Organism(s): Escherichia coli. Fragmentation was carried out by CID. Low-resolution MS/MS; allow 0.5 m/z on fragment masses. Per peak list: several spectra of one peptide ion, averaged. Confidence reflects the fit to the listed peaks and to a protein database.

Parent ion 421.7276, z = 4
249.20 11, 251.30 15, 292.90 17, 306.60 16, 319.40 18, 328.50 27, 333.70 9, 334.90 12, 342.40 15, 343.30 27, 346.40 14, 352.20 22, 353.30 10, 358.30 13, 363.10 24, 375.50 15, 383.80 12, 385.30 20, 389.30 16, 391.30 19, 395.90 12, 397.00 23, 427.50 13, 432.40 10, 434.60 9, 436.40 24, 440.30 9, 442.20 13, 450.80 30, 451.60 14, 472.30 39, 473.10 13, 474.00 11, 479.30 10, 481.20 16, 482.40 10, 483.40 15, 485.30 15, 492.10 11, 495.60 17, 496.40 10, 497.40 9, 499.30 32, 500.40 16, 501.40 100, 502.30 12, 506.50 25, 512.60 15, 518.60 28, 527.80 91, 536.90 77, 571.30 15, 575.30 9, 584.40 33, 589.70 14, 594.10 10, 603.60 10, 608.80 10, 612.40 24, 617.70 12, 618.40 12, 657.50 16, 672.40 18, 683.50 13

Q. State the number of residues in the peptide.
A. Its length is 15 residues.

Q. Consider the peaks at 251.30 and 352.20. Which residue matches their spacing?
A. Delta = 100.90; match: threonine (T) (residue mass 101.05).

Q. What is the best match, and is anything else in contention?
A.
  IHTFIATSPM[Oxidation]HIATK (99%)

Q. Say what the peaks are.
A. y4+ 432.40, y8++ 450.80, y9++ 501.40, y10++ 536.90, b2+ 251.30, b3+ 352.20, b4+ 499.30, b5+ 612.40, b8++ 436.40, b6+ or b12++ 683.50

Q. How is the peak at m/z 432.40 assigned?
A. For m/z 432.40, the assignment is y4+: the last 4 residues (IATK), charge 1+.

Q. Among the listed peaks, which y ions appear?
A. y4, y8, y9 and y10.

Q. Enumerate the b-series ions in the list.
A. b2, b3, b4, b5 and b8.

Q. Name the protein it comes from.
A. 2-isopropylmalate synthase (leuA, P09151), residues 96 to 110.